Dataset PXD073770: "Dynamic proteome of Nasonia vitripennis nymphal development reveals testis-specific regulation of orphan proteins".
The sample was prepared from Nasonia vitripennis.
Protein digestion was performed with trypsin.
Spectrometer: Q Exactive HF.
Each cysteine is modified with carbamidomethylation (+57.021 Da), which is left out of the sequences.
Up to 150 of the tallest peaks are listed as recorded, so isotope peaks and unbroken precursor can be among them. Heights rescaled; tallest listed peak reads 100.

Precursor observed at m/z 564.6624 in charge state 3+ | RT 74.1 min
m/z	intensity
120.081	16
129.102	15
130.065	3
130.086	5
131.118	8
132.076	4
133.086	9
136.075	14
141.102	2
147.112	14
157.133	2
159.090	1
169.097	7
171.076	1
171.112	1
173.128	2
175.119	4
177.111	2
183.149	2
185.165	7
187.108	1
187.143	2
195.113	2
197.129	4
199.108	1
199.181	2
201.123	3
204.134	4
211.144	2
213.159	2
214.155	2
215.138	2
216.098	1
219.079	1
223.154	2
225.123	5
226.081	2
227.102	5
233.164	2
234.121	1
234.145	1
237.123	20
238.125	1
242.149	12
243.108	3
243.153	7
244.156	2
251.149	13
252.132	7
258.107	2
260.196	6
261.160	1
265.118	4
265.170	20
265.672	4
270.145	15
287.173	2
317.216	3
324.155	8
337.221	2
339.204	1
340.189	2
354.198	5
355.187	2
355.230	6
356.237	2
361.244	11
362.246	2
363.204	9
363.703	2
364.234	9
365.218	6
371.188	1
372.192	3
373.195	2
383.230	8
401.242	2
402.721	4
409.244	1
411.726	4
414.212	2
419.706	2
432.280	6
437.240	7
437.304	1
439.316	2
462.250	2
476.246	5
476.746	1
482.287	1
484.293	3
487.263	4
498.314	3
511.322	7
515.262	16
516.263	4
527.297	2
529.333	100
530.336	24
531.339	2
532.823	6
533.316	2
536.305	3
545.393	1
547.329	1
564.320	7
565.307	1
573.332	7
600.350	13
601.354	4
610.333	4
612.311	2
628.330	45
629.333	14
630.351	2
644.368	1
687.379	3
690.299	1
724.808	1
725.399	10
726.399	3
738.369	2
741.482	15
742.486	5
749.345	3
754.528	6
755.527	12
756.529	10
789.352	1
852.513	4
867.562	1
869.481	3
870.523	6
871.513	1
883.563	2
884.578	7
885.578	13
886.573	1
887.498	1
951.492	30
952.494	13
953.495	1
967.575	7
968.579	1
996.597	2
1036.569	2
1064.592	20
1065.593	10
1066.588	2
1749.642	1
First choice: TYLHLPPEIVPATLK
Probability correct: 0.99
Modified residues: none
Calculated mass: 1690.9658 Da
Precursor mass error: -0.2 ppm
Explained intensity: 64%
Backbone bonds with an ion: 12 of 14
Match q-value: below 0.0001
From protein: Plectin/eS10 N-terminal domain-containing protein (100117021, A0A7M7LIT0)
Position in protein: 79-93
Taxon: Nasonia vitripennis
Peak identities: y1+ (147.112), y2+ (260.196), y3+ (361.244), y4+ (432.280), y5+ (529.333), y5++ (265.170), y7+ (741.482), y8+ (870.523), y9+ (967.575), y9++ (484.293), y10++ (532.823), b2+ (265.118), b4+ (515.262), b6+ (725.399), b6++ (363.204), b7++ (411.726), b8+ (951.492), b8++ (476.246), b9+ (1064.592), y1-H2O+ (129.102), y1-NH3+ (130.086), y5-H2O+ (511.322), y8-H2O+ (852.513), b5-H2O+ (610.333), b6-H2O++ (354.198), b7-H2O++ (402.721), b10-H2O++ (573.332), a2+ (237.123), a4+ (487.263), internal PA-CO (141.102), internal PA (169.097), internal LP-CO (183.149), internal IV-CO (185.165), internal TL-CO (187.143), internal PP (195.113), internal VP (197.129), internal PE-CO (199.108), internal LP (211.144), internal IV (213.159), internal TL (215.138), internal LH-CO (223.154), internal PE (227.102), internal LH (251.149), internal PAT-H2O (252.132), internal PAT (270.145), internal PPE (324.155), internal PEI (340.189), internal LHL (364.234), internal PATL (383.230), internal YLH (414.212), internal LPPE (437.240), internal YLHL (527.297), internal PPEIV (536.305), Imm-Y (136.075), a2+ iso1 (238.125), y5++ iso1 (265.672), y3+ iso1 (362.246), b6++ iso1 (363.703), b8++ iso1 (476.746), b4+ iso1 (516.263), y5+ iso1 (530.336), y5+ iso2 (531.339), b6+ iso1 (726.399), y7+ iso1 (742.486), b8+ iso1 (952.494), b8+ iso2 (953.495), y9+ iso1 (968.579), b9+ iso1 (1065.593), b9+ iso2 (1066.588)